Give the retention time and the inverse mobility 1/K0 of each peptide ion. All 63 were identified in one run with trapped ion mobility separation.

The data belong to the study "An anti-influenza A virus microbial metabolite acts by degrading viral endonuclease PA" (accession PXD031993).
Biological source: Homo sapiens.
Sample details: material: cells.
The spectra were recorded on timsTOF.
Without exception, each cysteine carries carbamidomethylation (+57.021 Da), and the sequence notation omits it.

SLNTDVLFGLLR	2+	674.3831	83.6	0.977
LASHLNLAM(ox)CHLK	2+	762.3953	22.5	1.084
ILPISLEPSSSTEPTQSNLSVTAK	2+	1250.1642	61.9	1.323
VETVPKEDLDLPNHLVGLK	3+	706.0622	52.7	0.974
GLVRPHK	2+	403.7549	6.6	0.812
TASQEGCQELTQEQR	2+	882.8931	12.0	1.060
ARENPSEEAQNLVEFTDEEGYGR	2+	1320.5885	51.9	1.302
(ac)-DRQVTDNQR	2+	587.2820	8.6	0.917
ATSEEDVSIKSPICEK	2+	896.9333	27.6	1.168
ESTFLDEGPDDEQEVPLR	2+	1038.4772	52.9	1.186
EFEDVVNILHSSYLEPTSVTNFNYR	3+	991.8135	81.1	0.997
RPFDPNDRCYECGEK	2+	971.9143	13.2	1.111
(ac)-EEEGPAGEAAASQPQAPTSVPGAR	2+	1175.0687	32.1	1.266
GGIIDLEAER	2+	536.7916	40.7	0.865
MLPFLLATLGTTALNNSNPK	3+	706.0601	72.7	0.940
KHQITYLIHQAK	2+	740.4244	11.6	1.064
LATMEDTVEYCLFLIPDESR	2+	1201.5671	83.9	1.288
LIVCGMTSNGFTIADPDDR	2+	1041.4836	64.5	1.199
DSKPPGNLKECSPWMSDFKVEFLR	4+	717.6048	65.0	0.986
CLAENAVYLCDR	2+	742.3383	38.0	1.027
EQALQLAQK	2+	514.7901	19.4	0.862
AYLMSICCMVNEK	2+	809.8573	59.6	1.078
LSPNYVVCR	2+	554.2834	26.2	0.864
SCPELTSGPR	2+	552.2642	14.1	0.865
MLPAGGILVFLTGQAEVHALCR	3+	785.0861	88.5	1.022
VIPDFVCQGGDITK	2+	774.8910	50.0	1.049
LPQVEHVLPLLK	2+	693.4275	59.7	1.018
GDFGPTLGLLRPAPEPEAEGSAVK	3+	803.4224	59.1	1.002
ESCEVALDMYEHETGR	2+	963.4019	39.8	1.168
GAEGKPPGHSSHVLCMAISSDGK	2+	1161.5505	19.5	1.240
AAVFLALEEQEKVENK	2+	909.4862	48.3	1.207
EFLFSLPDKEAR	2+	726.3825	55.7	1.050
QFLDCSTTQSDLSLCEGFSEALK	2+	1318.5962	72.6	1.339
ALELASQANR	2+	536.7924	27.8	0.896
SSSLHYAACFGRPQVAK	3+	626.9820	25.7	0.933
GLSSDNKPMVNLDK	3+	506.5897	23.7	0.760
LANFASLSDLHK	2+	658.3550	42.8	1.003
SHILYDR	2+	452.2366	11.0	0.813
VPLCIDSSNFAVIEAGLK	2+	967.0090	77.5	1.174
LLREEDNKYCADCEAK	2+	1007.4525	10.9	1.154
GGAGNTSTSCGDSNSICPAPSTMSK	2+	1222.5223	20.8	1.249
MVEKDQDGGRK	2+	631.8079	2.2	0.913
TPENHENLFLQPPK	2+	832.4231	36.0	1.088
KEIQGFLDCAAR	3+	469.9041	31.3	0.783
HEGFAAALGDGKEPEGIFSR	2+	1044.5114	47.4	1.208
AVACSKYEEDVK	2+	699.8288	10.1	1.029
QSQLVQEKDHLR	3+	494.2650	9.7	0.797
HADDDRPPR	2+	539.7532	5.7	0.850
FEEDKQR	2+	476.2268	6.5	0.825
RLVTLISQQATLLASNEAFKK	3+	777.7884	59.3	1.050
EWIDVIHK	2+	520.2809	39.8	0.860
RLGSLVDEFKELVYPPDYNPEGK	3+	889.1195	76.3	0.972
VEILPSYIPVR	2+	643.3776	64.0	0.952
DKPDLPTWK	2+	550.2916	31.0	0.871
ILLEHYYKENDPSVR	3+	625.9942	29.5	0.898
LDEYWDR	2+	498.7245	30.2	0.827
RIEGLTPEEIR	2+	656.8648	29.4	0.994
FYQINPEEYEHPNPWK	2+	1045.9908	52.8	1.207
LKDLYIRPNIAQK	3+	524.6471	28.9	0.830
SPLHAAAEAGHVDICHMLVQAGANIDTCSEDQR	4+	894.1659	57.1	1.104
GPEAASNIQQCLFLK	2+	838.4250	53.8	1.088
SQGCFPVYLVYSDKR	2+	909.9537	53.0	1.163
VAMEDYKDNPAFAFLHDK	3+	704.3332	57.5	0.965